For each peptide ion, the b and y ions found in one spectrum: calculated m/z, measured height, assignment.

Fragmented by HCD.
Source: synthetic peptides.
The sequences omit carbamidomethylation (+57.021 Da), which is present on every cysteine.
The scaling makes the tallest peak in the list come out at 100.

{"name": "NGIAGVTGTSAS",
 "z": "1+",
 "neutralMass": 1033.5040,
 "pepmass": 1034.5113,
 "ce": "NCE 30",
 "mz_array": [264.119, 285.156, 356.193, 365.167, 413.214, 422.188, 512.283, 523.236, 613.330, 622.304, 670.352, 679.326, 750.363, 771.400, 858.432, 929.469],
 "intensity_array": [14, 39, 42, 17, 59, 9, 75, 100, 59, 15, 29, 25, 23, 18, 14, 14],
 "ion": ["y3", "b3", "b4", "y4", "b5", "y5", "b6", "y6", "b7", "y7", "b8", "y8", "y9", "b9", "b10", "b11"]}

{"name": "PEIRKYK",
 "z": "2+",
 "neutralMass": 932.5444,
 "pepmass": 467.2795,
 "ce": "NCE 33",
 "mz_array": [147.113, 227.103, 310.176, 340.187, 354.232, 394.227, 418.753, 496.288, 594.372, 624.383, 707.456, 787.446, 836.499],
 "intensity_array": [93, 48, 14, 6, 10, 18, 9, 13, 13, 36, 70, 34, 100],
 "ion": ["y1", "b2", "y2", "b3", "y5(2+)", "b6(2+)", "y6(2+)", "b4", "y4", "b5", "y5", "b6", "y6"]}

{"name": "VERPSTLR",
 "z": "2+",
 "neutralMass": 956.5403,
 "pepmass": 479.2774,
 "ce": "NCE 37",
 "mz_array": [175.119, 229.118, 287.171, 288.203, 365.222, 385.219, 389.251, 429.743, 476.283, 569.304, 573.336, 670.352, 783.436],
 "intensity_array": [64, 17, 11, 4, 37, 26, 3, 5, 8, 4, 100, 28, 14],
 "ion": ["y1", "b2", "y5(2+)", "y2", "y6(2+)", "b3", "y3", "y7(2+)", "y4", "b5", "y5", "b6", "b7"]}

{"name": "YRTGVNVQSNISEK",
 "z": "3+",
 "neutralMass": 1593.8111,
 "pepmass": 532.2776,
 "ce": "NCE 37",
 "mz_array": [147.113, 239.624, 276.155, 320.172, 346.180, 363.187, 395.714, 421.219, 476.271, 478.241, 560.281, 577.309, 590.314, 660.339, 677.346, 691.352, 790.421, 805.405, 904.473, 918.479],
 "intensity_array": [18, 2, 6, 7, 6, 35, 5, 3, 9, 23, 1, 36, 9, 5, 46, 100, 13, 16, 3, 2],
 "ion": ["y1", "b4(2+)", "y2", "b2", "b6(2+)", "y3", "b7(2+)", "b3", "y4", "b4", "b10(2+)", "b5", "y5", "b12(2+)", "y6", "b6", "b7", "y7", "y8", "b8"]}

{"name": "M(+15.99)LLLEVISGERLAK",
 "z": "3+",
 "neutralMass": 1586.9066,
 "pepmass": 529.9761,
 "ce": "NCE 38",
 "mz_array": [147.113, 218.150, 261.127, 331.234, 374.211, 380.719, 437.261, 486.795, 487.295, 487.335, 551.317, 607.859, 616.337, 664.401, 673.399, 715.406, 760.431, 873.515, 972.584, 1101.626, 1214.710],
 "intensity_array": [34, 6, 44, 3, 26, 10, 7, 6, 3, 2, 6, 8, 7, 7, 29, 3, 100, 42, 19, 20, 5],
 "ion": ["y1", "y2", "b2", "y3", "b3", "y7(2+)", "y8(2+)", "y9(2+)", "b4", "y4", "y10(2+)", "y11(2+)", "b5", "y12(2+)", "y6", "b6", "y7", "y8", "y9", "y10", "y11"]}

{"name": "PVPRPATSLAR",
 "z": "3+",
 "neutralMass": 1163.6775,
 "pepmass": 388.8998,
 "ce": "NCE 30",
 "mz_array": [175.119, 197.128, 436.259, 446.272, 484.785, 534.320, 715.410],
 "intensity_array": [6, 4, 2, 1, 100, 13, 20],
 "ion": ["y1", "b2", "y8(2+)", "y4", "y9(2+)", "y10(2+)", "y7"]}